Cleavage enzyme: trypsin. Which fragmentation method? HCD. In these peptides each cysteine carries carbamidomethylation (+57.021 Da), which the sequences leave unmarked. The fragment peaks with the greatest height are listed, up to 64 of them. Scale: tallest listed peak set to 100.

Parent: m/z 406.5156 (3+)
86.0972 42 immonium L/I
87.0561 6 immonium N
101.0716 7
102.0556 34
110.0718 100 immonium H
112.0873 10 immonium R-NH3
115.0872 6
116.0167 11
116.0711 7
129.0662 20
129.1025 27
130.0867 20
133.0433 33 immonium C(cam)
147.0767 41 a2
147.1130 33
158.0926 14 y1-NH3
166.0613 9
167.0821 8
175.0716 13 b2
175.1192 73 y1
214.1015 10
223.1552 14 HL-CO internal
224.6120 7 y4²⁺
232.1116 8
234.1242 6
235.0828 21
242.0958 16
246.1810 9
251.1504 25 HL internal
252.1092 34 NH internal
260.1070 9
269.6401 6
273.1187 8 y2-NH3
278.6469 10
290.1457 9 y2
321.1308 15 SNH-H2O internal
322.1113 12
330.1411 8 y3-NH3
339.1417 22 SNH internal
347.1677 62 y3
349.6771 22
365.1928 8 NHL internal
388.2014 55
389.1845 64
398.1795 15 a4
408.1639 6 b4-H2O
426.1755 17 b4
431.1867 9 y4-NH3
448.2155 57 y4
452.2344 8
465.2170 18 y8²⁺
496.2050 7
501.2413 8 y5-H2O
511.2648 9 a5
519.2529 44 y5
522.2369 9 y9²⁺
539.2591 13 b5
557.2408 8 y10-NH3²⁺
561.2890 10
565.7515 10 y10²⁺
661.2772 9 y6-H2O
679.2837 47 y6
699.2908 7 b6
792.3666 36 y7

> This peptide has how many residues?
The peptide is 11 residues long.

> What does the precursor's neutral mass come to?
Computed: 1216.525 Da. Method: (m/z − 1.00728) × 3.

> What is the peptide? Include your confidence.
SSNHLCATGDR
Estimated confidence: 0.99

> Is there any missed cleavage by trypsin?
The peptide contains none.

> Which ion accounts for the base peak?
m/z 110.0718, ion immonium H, the immonium ion of histidine.

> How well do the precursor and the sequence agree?
m/z calculated: 406.5158. Resulting error: -0.4 ppm.